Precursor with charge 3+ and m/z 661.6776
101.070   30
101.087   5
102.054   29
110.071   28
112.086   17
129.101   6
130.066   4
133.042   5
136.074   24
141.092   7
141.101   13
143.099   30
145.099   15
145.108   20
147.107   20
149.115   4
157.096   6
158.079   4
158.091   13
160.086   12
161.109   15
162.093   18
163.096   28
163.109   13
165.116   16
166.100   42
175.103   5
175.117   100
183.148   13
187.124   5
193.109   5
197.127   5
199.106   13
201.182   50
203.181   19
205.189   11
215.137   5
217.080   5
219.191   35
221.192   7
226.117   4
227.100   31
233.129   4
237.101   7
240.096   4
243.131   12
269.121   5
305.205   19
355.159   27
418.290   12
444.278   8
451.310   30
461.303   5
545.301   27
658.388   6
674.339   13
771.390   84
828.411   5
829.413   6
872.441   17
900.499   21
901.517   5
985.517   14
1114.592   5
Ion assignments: {"175.12": "y1 +R", "545.30": "y4 +QLE", "674.34": "y5 +E", "771.39": "y6 +P", "872.44": "y7 +T", "985.52": "y8 +L", "461.30": "b1 +[iTRAQ8plex]-R", "158.09": "y1-NH3", "658.39": "b3-H3PO4", "900.50": "b5-H3PO4", "355.16": "int(PEQ)", "101.07": "Q immonium", "102.05": "E immonium", "112.09": "R-NH3 immonium"}
Top hit: [iTRAQ8plex]-RQS[Phospho]LELTPEQLER
Match probability: 99%
Modified residues: an iTRAQ 8-plex tag on the N-terminus and phosphorylation on S3; Bonds covered: 7 of 12; Measured neutral mass: 1982.011 Da; Residues whose order the peaks leave open: Q2-E5, Q10-E12

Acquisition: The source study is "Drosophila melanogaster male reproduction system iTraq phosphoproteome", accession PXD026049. Sampled organism(s): Drosophila melanogaster. Recorded for this sample: material: male reproductive system (testis, accessory gland, ejaculatory duct, ejaculatory bulb); extract: TiO2 phosphopeptide enrichment; mixed conditions: Wolbachia wMel-infected and uninfected males, 3 replicates each. Cleaved with trypsin. Instrument: Q Exactive HF; fragmentation: HCD.